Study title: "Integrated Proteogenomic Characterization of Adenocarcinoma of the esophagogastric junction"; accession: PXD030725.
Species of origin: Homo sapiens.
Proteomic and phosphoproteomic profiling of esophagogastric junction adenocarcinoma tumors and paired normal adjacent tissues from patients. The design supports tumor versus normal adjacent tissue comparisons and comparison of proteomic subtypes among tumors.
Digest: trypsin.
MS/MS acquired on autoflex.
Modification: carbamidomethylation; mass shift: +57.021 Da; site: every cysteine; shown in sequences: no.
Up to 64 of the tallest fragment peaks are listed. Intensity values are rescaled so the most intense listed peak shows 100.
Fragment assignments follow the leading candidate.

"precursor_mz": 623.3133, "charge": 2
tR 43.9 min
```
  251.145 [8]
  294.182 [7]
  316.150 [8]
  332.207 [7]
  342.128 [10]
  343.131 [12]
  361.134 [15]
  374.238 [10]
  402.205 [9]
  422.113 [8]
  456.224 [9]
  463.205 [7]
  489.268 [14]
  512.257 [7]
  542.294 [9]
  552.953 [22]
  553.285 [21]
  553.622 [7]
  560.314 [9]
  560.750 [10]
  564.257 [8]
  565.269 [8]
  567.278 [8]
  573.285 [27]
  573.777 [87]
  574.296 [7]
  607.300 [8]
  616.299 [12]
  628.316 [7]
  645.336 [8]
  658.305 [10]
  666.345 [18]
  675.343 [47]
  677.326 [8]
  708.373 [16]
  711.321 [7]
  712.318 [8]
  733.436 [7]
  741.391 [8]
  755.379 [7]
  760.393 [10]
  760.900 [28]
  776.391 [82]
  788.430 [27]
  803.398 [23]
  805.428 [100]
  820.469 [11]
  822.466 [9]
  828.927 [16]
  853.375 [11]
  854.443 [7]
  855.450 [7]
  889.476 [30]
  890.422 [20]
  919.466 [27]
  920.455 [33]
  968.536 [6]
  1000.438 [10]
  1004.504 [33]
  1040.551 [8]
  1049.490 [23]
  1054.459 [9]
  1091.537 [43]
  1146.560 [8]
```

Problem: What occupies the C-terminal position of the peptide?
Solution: That is lysine (K).

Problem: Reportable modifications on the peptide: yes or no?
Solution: Yes, as follows: deamidation on N4.

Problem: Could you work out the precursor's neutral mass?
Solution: Computed: 1244.612 Da. Method: (m/z − 1.00728) × 2.

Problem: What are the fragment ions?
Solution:
- y2 +FK, 294.182
- y6, 708.373
- y7 +P, 805.428
- y8 +N(deam), 920.455
- y9 +E, 1049.490
- y10 +P, 1146.560
- y10(2+), 573.777
- b8, 853.375
- y10-NH3(2+), 565.269
- int(PEN(deam)), 342.128
- int(PPSMV), 512.257

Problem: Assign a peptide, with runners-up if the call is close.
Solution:
#1 VPEN(deam)PPSMVFK [0.98]